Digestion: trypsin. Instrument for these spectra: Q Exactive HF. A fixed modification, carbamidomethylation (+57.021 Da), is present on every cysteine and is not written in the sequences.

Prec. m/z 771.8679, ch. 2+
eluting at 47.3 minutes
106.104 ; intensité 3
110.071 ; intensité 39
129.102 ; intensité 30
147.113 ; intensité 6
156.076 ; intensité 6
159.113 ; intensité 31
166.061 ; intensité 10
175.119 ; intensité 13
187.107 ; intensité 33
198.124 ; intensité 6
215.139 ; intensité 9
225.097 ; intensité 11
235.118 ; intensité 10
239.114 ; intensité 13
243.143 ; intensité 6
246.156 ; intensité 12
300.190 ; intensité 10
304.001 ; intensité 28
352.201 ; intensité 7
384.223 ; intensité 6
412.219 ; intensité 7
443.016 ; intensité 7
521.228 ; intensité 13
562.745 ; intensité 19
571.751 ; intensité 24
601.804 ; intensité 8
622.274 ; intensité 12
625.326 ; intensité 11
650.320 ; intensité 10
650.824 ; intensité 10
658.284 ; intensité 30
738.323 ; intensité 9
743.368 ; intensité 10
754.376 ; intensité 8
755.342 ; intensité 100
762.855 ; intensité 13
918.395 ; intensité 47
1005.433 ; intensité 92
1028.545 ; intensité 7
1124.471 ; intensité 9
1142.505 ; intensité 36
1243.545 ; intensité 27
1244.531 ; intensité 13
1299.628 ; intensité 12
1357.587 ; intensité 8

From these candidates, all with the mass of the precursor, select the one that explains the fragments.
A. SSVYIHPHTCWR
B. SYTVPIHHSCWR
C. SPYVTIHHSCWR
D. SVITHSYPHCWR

SVITHSYPHCWR, candidate D. b and y ions matched: 3 for A, 2 for B, 2 for C and 13 for D.

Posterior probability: 99%
Peak labels: 175.12 is y1+, 521.23 is y3+, 658.28 is y4+, 755.34 is y5+, 918.40 is y6+, 1005.43 is y7+, 1142.51 is y8+, 571.75 is y8++, 1243.55 is y9+, 622.27 is y9++, 187.11 is b2+, 300.19 is b3+, 625.33 is b6+, 738.32 is y5-NH3+, 1124.47 is y8-H2O+, 562.75 is y8-H2O++, 159.11 is a2+, 762.86 is precursor-H2O++, 215.14 is int. IT, 225.10 is int. HS, 235.12 is int. PH, 239.11 is int. TH, 110.07 is imm(H)